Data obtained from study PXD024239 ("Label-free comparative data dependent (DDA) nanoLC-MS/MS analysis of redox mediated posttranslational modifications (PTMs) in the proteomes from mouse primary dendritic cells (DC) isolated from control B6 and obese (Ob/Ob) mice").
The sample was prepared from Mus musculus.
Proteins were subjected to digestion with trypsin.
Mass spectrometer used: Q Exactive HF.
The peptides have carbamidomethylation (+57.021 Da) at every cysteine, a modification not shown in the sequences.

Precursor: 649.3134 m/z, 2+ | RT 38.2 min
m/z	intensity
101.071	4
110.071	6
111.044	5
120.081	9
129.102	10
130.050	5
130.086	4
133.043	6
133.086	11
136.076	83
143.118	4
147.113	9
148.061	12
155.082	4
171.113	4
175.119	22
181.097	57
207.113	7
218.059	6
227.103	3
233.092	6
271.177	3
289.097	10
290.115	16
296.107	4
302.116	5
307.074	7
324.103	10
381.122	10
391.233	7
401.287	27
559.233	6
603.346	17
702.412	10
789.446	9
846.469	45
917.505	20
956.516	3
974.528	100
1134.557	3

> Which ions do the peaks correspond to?
y1 +R at 175.12; y3 +II at 401.29; y5 +SD at 603.35; y6 +V at 702.41; y7 +S at 789.45; y8 +G at 846.47; y9 +A at 917.51; y10 +G at 974.53; y11 +C at 1134.56; b2 +YC at 324.10; b3 +G at 381.12; y2-NH3 at 271.18; y10-H2O at 956.52; a2 at 296.11; internal CG at 218.06; internal CGA at 289.10; immonium C(cam) at 133.04; immonium Y at 136.08

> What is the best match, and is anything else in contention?
YCGAGSVSDIIR, 99%

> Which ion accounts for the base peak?
The signal at m/z 974.528 is annotated y10: the last 10 residues (GAGSVSDIIR), charge 1+.

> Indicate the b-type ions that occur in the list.
b2 and b3.

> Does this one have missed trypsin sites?
No missed cleavages.

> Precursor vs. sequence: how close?
Since the calculated m/z is 649.3139, the error works out to -0.8 ppm.